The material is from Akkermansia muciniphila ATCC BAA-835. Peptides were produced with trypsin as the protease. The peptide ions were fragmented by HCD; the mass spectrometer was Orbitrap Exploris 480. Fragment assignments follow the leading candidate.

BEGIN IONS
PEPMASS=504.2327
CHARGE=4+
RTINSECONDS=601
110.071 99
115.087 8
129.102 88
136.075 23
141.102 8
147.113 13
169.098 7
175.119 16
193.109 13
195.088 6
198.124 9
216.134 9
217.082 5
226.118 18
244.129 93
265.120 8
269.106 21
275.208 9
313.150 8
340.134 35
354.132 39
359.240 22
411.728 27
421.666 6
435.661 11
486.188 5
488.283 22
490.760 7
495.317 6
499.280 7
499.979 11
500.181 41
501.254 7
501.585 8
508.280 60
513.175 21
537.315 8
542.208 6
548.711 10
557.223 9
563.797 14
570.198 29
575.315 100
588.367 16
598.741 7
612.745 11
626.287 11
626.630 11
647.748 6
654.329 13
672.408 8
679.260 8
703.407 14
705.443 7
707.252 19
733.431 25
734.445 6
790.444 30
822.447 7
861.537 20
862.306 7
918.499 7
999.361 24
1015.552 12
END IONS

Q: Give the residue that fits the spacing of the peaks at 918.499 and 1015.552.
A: The gap amounts to 97.053; the matching residue is proline (P) at residue mass 97.053.

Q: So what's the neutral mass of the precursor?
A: 2012.902 Da, i.e. (m/z − 1.00728) × 4.

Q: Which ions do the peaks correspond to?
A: 175.119 is y1; 359.240 is y3; 488.283 is y4; 575.315 is y5; 703.407 is y6; 790.444 is y7; 918.499 is y8; 1015.552 is y9; 508.280 is y9^2; 654.329 is y11^2; 501.254 is y13^3; 626.287 is y16^3; 269.106 is b2; 513.175 is b4; 570.198 is b5; 707.252 is b6; 354.132 is b6^2; 435.661 is b7^2; 999.361 is b8; 500.181 is b8^2; 548.711 is b9^2; 612.745 is b10^2; 563.797 is y10-18^2; 647.748 is b11-17^2; 679.260 is a6; 499.979 is prec-17^4; 195.088 is int. GH; 198.124 is int. PQ-28; 216.134 is int. SK; 217.082 is int. SE; 226.118 is int. PQ; 313.150 is int. PQS; 110.071 is Imm-H; 136.075 is Imm-Y; 501.585 is y13^3 iso1

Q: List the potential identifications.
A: HMEDGHYEPQSKSELAR - 99%

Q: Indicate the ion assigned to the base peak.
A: m/z 575.315 is labelled y5, which refers to the last 5 residues (SELAR), charge 1+.

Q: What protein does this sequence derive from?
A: Ribonuclease R (rnr, B2UQL2), residues 12 to 28.

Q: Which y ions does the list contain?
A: y1, y3, y4, y5, y6, y7, y8, y9, y11, y13 and y16.